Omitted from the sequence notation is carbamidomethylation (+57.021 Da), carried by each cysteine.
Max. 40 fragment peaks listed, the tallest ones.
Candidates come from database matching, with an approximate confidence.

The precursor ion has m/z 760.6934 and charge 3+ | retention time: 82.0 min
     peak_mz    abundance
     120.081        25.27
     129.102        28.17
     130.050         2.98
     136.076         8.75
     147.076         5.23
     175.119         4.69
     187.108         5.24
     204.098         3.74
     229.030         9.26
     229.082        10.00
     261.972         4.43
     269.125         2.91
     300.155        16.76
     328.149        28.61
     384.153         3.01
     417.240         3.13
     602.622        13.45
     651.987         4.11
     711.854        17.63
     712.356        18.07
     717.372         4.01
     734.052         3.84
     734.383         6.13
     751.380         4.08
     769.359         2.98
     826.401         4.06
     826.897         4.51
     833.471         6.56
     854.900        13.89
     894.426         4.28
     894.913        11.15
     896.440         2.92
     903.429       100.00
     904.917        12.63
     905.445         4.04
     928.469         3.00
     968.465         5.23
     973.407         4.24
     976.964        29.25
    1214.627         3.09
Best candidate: [+42.0106]-ADVFPGNDSTASQDVANRFAR (prob. 90%)
PTMs: acetylation on the N-terminus; Monoisotopic mass: 2279.0567 Da; Error: +0.7 ppm; Share of listed intensity explained: 71%; Source protein: Protein kinase C alpha type (PRKCA, P17252); Residues: 2-22; Species: Homo sapiens; Precursor neutral mass: 2279.058 Da; Order taken from the database: A1-D2, S9-D14, V15-A20
Peak assignments:
903.429	y17(2+)
976.964	y18(2+)
328.149	b3
120.081	F immonium
712.356	y13(2+)+i
711.854	y13(2+)
300.155	a3
854.900	y16(2+)
894.913	y17-NH3(2+)
229.082	b2
833.471	y7
968.465	y18-NH3(2+)
175.119	y1
826.897	y15(2+)+i
894.426	y17-H2O(2+)
826.401	y15(2+)
717.372	y6-NH3
417.240	y7(2+)
384.153	int PGND
769.359	y14(2+)
269.125	int PGN

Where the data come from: The sample was obtained from Homo sapiens. Experimental condition: material: frontal cortex; clinical group: Alzheimer's disease. enzyme=Lys-N. MS instrument: Orbitrap Eclipse | fragmentation: HCD.